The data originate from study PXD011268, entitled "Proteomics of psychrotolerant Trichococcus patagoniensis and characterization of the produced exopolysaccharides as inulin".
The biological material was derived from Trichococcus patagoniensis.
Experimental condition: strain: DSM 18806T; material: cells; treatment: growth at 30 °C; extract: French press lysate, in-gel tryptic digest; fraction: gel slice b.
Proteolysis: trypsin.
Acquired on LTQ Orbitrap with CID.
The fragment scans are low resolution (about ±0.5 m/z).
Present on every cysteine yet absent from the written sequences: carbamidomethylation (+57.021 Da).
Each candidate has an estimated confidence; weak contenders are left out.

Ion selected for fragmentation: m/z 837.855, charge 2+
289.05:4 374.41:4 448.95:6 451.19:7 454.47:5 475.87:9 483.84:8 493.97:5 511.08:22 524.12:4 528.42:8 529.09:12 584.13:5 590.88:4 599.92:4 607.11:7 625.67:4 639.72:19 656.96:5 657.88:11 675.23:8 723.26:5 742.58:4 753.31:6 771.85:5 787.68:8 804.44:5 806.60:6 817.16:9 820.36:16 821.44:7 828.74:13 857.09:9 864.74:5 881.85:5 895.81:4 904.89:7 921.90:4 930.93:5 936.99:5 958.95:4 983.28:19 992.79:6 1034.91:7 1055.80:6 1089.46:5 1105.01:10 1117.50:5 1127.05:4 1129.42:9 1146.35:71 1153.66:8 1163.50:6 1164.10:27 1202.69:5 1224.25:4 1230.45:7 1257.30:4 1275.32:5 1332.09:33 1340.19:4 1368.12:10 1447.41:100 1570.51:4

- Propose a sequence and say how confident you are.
  NLDGEYDDLEGFCK
Posterior probability: 0.99
Close rivals: none

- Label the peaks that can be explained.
  289.05 is y2-H2O, 511.08 is y4 or b5-H2O, 529.09 is b5, 657.88 is y11-H2O(2+), 675.23 is b6-NH3, 753.31 is y6, 828.74 is prec-H2O(2+), 983.28 is y8, 1146.35 is y9, 1257.30 is y10-H2O, 1275.32 is y10, 1447.41 is y12